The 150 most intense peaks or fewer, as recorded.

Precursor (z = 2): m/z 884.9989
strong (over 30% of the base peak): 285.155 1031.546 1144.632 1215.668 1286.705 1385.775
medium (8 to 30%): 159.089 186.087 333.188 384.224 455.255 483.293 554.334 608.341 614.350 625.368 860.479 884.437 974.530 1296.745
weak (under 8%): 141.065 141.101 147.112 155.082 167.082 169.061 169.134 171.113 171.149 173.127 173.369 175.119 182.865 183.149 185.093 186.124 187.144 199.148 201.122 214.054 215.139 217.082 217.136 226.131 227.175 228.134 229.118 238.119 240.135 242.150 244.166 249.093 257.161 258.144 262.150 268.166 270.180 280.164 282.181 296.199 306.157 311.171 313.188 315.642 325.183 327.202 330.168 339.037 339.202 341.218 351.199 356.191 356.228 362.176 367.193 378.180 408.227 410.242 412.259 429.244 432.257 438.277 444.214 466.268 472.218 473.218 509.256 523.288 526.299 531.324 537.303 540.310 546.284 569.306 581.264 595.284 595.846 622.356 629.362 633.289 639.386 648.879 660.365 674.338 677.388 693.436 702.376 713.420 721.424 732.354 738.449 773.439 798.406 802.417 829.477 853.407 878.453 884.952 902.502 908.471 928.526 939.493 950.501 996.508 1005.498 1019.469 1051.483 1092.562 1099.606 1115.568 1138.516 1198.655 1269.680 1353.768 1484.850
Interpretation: ANVVVAALGNSLEVVASR (very strong, 99%)
Modified residues: none
Formula: C76H133N23O25
Calculated mass: 1767.9843 Da
Error: -0.6 ppm
Explained intensity: 66%
Bonds covered: 15 of 17
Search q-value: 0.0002
Measured neutral mass: 1767.983 Da
Order taken from the database: A1-N2, S11-L12
What each peak is: 175.119 = y1; 262.150 = y2; 333.188 = y3; 432.257 = y4; 531.324 = y5; 660.365 = y6; 860.479 = y8; 974.530 = y9; 1031.546 = y10; 1144.632 = y11; 1215.668 = y12; 608.341 = y12^2; 1286.705 = y13; 1385.775 = y14; 1484.850 = y15; 186.087 = b2; 285.155 = b3; 384.224 = b4; 483.293 = b5; 554.334 = b6; 625.368 = b7; 738.449 = b8; 1269.680 = y13-NH3; 169.061 = b2-NH3; 367.193 = b4-NH3; 466.268 = b5-NH3; 537.303 = b6-NH3; 721.424 = b8-NH3; 257.161 = a3; 356.228 = a4; 171.113 = int. VA; 173.127 = int. SL-CO; 201.122 = int. SL; 229.118 = int. EV; 240.135 = int. VAS-H2O; 242.150 = int. VAA; 258.144 = int. VAS; 270.180 = int. VVA; 313.188 = int. NVV; 330.168 = int. SLE; 341.218 = int. VVAA; 356.191 = int. ALGN

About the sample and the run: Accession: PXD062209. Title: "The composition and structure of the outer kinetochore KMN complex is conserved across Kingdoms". Source species: Arabidopsis thaliana. Affinity purification coupled to mass spectrometry in Arabidopsis cell suspension cultures was used to define the composition of the outer kinetochore KMN complex in plants. DSN1, CSM1 (N- and C-terminal GSrhino fusions) and KNL1 (N-terminal fusion) served as baits, each purified in triplicate. Interactors were filtered against a large control AP-MS dataset of non-related baits. Proteolysis was carried out with trypsin. Acquired on Q Exactive.